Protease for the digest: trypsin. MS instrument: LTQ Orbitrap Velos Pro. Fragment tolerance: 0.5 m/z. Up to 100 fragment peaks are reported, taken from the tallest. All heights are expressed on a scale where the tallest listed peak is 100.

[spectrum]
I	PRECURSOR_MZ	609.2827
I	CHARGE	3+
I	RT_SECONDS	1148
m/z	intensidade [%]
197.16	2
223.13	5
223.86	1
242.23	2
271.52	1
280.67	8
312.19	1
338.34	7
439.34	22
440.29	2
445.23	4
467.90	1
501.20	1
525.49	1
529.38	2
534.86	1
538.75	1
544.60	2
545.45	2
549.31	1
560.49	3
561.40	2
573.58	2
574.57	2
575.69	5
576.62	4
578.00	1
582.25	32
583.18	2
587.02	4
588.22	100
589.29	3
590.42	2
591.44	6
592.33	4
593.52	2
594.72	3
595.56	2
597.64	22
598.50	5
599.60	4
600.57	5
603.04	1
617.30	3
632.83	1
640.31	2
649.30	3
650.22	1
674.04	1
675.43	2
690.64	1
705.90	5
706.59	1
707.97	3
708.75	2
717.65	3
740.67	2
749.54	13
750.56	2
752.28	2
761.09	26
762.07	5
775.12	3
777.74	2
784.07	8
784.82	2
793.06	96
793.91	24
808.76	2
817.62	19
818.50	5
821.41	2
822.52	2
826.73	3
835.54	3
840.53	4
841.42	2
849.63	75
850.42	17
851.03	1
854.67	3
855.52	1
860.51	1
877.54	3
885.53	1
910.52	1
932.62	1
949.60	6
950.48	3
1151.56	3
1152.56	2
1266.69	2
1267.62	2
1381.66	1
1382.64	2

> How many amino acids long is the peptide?
17 residues in total.

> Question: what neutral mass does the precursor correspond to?
1824.826 Da = 3 × (m/z − 1.00728).

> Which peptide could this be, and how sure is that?
* KLSSLM[Oxidation]TGDSDDDGGRR	99%

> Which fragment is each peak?
793.06: y15(2+)
849.63: y16(2+)
439.34: y8(2+)
817.62: b16-H2O(2+)
749.54: y14(2+)
784.07: y15-H2O(2+)
280.67: y5(2+)
338.34: y6(2+)
949.60: b9
705.90: y13(2+)
575.69: y11(2+)
223.13: y4(2+)
445.23: y4
649.30: y12(2+)
877.54: y8
950.48: b9 iso1
560.49: y5
1151.56: b11
1266.69: b12
529.38: b5
1152.56: b11 iso1
1267.62: b12 iso1

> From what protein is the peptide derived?
DUF6542 domain-containing protein (DSJ38_15360, A0AB73YGP5), residues 152 to 168; the same sequence is also encoded elsewhere (other genes: 5).

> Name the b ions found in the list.
b5, b9, b11 and b12.

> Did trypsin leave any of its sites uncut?
The chain stayed uncut after K1 and R16, which makes 2.

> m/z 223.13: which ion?
m/z 223.13 = y4(2+); the last 4 residues (GGRR), charge 2+.